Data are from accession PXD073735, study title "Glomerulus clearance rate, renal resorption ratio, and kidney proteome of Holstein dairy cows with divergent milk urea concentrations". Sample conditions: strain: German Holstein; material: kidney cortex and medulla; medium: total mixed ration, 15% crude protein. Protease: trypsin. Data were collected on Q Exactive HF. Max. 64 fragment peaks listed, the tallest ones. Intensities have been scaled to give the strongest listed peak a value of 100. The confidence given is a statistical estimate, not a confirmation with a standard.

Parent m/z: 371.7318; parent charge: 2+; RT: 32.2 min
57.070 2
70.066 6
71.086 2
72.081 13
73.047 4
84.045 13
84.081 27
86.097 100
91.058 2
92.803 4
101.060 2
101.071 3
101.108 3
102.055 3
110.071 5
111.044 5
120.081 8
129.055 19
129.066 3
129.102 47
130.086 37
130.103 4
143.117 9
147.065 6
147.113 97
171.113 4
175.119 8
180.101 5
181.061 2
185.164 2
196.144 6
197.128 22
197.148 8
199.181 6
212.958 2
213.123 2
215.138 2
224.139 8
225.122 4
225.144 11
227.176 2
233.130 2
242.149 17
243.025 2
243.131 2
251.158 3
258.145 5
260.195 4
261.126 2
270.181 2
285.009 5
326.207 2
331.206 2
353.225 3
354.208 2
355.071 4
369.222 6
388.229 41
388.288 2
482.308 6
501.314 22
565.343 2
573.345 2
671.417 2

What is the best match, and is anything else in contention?
AGLIGGVR, 0.95

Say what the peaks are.
175.119 = y1, 331.206 = y3, 388.229 = y4, 501.314 = y5, 251.158 = y5^2+, 671.417 = y7, 129.066 = b2, 242.149 = b3, 224.139 = b3-H2O, 101.071 = a2, 72.081 = immonium V, 86.097 = immonium L/I

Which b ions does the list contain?
b2 and b3.